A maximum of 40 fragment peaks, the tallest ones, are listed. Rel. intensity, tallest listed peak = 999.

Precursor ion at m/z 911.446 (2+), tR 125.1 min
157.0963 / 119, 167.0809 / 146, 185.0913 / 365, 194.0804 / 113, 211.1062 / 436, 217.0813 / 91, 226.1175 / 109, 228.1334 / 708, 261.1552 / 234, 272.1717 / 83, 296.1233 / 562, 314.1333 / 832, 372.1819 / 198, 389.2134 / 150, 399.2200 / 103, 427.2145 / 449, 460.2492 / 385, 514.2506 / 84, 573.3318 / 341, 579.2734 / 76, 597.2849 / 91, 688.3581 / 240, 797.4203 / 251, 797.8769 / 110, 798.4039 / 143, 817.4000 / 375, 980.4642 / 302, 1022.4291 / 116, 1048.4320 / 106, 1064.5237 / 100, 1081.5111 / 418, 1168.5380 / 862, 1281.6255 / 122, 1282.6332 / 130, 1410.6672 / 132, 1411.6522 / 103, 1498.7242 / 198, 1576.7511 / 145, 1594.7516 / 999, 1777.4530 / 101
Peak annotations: 261.1552 is y2 +NK; 389.2134 is y3 +Q; 460.2492 is y4 +A; 573.3318 is y5 +L; 688.3581 is y6 +D; 817.4000 is y7 +E; 980.4642 is y8 +Y; 1081.5111 is y9 +T; 1168.5380 is y10 +S; 1281.6255 is y11 +L; 1410.6672 is y12 +E; 1594.7516 is y14 +PS; 797.8769 is y14^2; 228.1334 is b2 +VQ; 372.1819 is y3-NH3; 1576.7511 is y14-H2O; 211.1062 is b2-NH3; 157.0963 is internal-PS-CO; 167.0809 is internal-PS-H2O; 185.0913 is internal-PS; 217.0813 is internal-SE; 226.1175 is internal-QP; 296.1233 is internal-PSE-H2O; 314.1333 is internal-PSE; 427.2145 is internal-PSEL; 514.2506 is internal-PSELS; 1282.6332 is y11 13C
Possible sequences: {"VQPSELSTYEDLAQNK": "99%"}
Chemical formula: C78H124N20O30 | Bonds covered: 12 of 15 | Observed mass: 1820.877 Da

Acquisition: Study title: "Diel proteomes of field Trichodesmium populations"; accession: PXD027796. Experimental condition: organism: Trichodesmium; material: colonies of mixed morphology; setting: open ocean surface, subtropical Atlantic; extract: SDS protein extract, tryptic digest. Digestion was done with trypsin. Instrument used: Q Exactive HF.